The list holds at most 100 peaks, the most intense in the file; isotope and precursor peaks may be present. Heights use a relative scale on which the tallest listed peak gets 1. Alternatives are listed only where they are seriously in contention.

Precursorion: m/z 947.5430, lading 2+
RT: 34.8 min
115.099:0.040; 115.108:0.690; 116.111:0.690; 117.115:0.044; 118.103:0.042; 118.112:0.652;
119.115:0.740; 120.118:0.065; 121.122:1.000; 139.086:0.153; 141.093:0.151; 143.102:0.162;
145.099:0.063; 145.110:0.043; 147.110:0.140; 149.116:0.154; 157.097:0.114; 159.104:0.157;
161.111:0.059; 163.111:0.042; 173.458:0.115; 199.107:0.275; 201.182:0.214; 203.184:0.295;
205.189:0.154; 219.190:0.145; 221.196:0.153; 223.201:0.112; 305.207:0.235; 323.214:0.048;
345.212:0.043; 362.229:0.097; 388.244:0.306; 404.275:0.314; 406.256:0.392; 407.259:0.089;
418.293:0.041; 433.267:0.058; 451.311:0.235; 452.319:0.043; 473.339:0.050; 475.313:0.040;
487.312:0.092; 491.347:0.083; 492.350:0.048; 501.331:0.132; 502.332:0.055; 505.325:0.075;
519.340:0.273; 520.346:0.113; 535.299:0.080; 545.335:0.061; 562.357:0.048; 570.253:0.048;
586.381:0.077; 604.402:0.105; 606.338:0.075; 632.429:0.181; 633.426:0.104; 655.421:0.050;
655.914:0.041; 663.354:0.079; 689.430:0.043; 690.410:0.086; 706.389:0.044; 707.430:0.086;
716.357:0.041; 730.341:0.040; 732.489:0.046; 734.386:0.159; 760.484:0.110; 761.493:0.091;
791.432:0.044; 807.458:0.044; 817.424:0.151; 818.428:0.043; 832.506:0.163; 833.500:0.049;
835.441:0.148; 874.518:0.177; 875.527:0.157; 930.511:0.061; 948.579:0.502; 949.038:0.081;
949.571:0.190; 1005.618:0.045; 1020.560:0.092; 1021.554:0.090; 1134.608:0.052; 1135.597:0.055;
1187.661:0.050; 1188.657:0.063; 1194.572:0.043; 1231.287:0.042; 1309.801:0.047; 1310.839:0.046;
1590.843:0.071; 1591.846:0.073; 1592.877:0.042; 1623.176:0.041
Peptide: [iTRAQ8plex]-TIIQNPTDQQK[iTRAQ8plex] 99%
Modifications: an iTRAQ 8-plex tag on the N-terminus and an iTRAQ 8-plex tag on K11
Elemental formula: C68[13C]14H140N22[15N]2O26
Theoretical neutral mass: 1893.0781 Da
Intensity explained: 49%
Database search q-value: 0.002
From protein: Proliferation-associated protein 2G4 (PA2G4, A0A0B8RZA9)
Residues whose order the peaks leave open: P6-D8
Assigned peaks: 451.311 is y1; 707.430 is y3; 1020.560 is y6; 1134.608 is y7; 406.256 is b1; 519.340 is b2; 632.429 is b3; 760.484 is b4; 874.518 is b5; 1187.661 is b8; 562.357 is y2-NH3; 690.410 is y3-NH3; 501.331 is b2-H2O; 491.347 is a2; 732.489 is a4; 115.108 is reporter; 116.111 is reporter; 117.115 is reporter; 118.103 is reporter; 118.112 is reporter; 119.115 is reporter; 120.118 is reporter; 121.122 is reporter; 407.259 is b1 iso1; 492.350 is a2 iso1; 502.332 is b2-H2O iso1; 520.346 is b2 iso1; 633.426 is b3 iso1; 761.493 is b4 iso1; 875.527 is b5 iso1; 1021.554 is y6 iso1; 1188.657 is b8 iso1

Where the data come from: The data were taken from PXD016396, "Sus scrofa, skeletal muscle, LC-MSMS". Species of origin: Sus scrofa domesticus. Sample details: run type: fraction series; strain: Duroc x Landrace x Large White crossbred; material: longissimus dorsi skeletal muscle; multiplexed diets: control (1.31% lysine), lysine deficiency (0.83% lysine), lysine rescue, pooled reference; fraction: 12. Proteolysis: trypsin. Tandem mass spectra were obtained on Orbitrap Fusion by means of HCD fragmentation.